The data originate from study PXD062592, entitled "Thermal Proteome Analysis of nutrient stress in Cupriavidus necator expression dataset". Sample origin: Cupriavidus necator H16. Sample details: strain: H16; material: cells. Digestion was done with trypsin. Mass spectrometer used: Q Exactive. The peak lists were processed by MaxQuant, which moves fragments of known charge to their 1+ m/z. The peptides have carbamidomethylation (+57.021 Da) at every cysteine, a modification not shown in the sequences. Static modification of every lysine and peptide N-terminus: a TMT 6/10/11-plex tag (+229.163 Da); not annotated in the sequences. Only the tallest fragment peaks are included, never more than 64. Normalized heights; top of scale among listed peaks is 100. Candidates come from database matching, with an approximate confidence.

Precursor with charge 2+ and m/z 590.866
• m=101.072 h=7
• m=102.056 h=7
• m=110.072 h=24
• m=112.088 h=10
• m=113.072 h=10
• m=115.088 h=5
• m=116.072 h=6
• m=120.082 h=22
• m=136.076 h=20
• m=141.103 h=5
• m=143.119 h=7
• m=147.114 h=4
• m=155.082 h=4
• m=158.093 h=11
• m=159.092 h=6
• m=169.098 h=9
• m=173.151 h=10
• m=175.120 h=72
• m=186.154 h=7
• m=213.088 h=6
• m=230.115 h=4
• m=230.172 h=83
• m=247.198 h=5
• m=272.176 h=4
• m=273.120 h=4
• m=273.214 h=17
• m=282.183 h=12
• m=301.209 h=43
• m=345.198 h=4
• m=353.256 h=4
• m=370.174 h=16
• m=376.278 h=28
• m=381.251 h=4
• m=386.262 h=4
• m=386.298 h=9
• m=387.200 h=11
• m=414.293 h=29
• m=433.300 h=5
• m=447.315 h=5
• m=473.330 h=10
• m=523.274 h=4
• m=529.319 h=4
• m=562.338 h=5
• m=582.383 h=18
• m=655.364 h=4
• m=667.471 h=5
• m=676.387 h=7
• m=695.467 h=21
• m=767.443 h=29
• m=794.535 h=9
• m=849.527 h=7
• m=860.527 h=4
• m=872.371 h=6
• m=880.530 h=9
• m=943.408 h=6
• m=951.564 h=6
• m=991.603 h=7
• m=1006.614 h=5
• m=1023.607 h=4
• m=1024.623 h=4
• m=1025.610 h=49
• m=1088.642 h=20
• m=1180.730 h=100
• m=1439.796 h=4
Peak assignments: y1 at 175.120, y3 at 387.200, y7 at 767.443, y8 at 880.530, b1 at 301.209, b2 at 414.293, b4 at 582.383, b5 at 695.467, b6 at 794.535, b8 at 1006.614, y1-NH3 at 158.093, y2-NH3 at 273.120, y3-NH3 at 370.174, a1 at 273.214, a2 at 386.298, a5 at 667.471, precursor at 1180.730, int(LPA) at 282.183, int(PALV) at 381.251, immonium R-NH3 at 112.088, whole tag at 230.172
Interpretation: ALPALVPDR
Certainty: very strong
Close rivals: nothing close
Modifications: only the fixed ones
Elemental formula: C51[13C]4H94N13[15N]O14
Calculated monoisotopic mass: 1179.7178 Da
Matched intensity: 58%
Protein: DUF3141 domain-containing protein (H16_A0671, Q0KDV2)
Position in protein: 697-705
Protein's organism: Cupriavidus necator
Order not fixed by the main ion series: P3-A4, P7-D8